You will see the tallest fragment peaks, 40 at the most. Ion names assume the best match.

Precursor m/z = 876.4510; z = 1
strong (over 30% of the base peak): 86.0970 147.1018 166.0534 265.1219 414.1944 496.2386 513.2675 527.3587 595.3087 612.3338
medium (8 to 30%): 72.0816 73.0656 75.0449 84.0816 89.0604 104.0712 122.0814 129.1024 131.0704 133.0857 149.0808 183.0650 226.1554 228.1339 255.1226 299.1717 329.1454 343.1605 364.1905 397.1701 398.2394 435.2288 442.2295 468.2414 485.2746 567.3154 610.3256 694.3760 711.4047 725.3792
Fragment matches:
| m/z | ion |
|---|---|
| 166.0534 | y(1) |
| 265.1219 | y(2) |
| 364.1905 | y(3) |
| 435.2288 | y(4) |
| 329.1454 | b(3) |
| 442.2295 | b(4) |
| 513.2675 | b(5) |
| 612.3338 | b(6) |
| 711.4047 | b(7) |
| 496.2386 | b(5)-NH3 |
| 595.3087 | b(6)-NH3 |
| 694.3760 | b(7)-NH3 |
| 485.2746 | a(5) |
| 228.1339 | internal NL |
| 299.1717 | internal NLA |
| 343.1605 | internal DNL |
| 398.2394 | internal NLAV |
| 72.0816 | imm(V) |
| 86.0970 | imm(L/I) |
Potential peptides:
  VDNLAVVM[Oxidation] | 0.99
Modified residues: oxidation on M8
Chemical formula: C37H65N9O13S
Monoisotopic mass: 875.4423 Da
Share of listed intensity explained: 58%
Cleavages seen: 5 of 7
Protein: Sestrin-2 (SESN2, P58004)
Position in protein: 76-83
Organism: Homo sapiens
Residues the ladder does not order: V1-N3

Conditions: The sample comes from Homo sapiens. Sample details: strain: HMy2.C1R transfected with HLA-B*40:02; material: B lymphoblastoid cells; extract: HLA class I-bound peptides (W6/32 immunoaffinity, acid elution). The peptides were not produced by a protease digestion step. Run on Q Exactive, fragmented with HCD.